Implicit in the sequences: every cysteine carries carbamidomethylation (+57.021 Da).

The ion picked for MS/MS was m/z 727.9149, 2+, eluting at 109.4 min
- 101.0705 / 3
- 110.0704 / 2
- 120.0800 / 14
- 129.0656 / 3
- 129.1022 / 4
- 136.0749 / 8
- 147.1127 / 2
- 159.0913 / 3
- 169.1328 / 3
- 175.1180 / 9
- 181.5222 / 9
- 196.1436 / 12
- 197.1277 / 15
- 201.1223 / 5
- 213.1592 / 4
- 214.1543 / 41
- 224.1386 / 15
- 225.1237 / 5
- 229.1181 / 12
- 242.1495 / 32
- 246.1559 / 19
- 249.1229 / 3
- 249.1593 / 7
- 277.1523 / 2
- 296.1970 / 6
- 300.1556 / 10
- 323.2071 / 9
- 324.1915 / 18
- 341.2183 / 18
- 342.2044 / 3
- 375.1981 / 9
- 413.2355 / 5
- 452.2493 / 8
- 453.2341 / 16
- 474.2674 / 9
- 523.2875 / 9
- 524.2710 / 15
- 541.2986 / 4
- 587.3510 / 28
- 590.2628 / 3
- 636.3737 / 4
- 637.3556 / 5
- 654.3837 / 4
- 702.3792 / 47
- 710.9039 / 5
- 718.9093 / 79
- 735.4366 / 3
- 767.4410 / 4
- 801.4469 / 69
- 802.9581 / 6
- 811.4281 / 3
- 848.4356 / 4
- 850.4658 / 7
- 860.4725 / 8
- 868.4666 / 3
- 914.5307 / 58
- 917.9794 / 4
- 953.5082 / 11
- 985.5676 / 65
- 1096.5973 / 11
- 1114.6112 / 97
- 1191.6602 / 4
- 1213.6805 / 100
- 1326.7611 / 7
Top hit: QLVEALVDLVEAR (firm)
Monoisotopic mass: 1453.8140 Da
Mass error: +0.8 ppm
Share of listed intensity explained: 85%
Protein: Pyrophosphate--fructose 6-phosphate 1-phosphotransferase (PFKII, A0A125YKV6)
Observed mass: 1453.815 Da
Stretches of unproven order: none
Assigned peaks:
m/z 1213.6805: y11
m/z 1114.6112: y10
m/z 718.9093: p-H2O(2+)
m/z 801.4469: y7
m/z 985.5676: y9
m/z 914.5307: y8
m/z 702.3792: y6
m/z 214.1543: a2
m/z 242.1495: b2
m/z 587.3510: y5
m/z 246.1559: y2
m/z 341.2183: b3
m/z 324.1915: b3-NH3
m/z 453.2341: b4-NH3
m/z 224.1386: b2-H2O
m/z 524.2710: b5-NH3
m/z 229.1181: int(VE)
m/z 1096.5973: y10-H2O
m/z 300.1556: int(VEA)
m/z 474.2674: y4
m/z 375.1981: y3
m/z 175.1180: y1
m/z 323.2071: b3-H2O
m/z 523.2875: b5-H2O
m/z 452.2493: b4-H2O
m/z 1326.7611: y12
m/z 850.4658: b8-H2O
m/z 201.1223: int(VE-CO)
m/z 637.3556: b6-NH3
m/z 225.1237: b2-NH3
m/z 541.2986: b5
m/z 636.3737: b6-H2O
m/z 213.1592: int(LV)
m/z 654.3837: b6
m/z 1191.6602: b11-H2O
m/z 101.0705: a1
m/z 735.4366: b7-H2O
m/z 342.2044: int(LVE)

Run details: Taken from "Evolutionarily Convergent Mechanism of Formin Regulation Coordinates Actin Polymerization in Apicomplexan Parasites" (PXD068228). Species sampled: Toxoplasma gondii ME49. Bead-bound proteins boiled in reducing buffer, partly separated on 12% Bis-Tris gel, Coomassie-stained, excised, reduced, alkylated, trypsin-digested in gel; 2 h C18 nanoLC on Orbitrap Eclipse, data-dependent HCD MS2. Sample conditions: strain: ME49; extract: in-gel tryptic digest. Proteins were cut into peptides with trypsin. Measurements were performed with Orbitrap Eclipse as the instrument.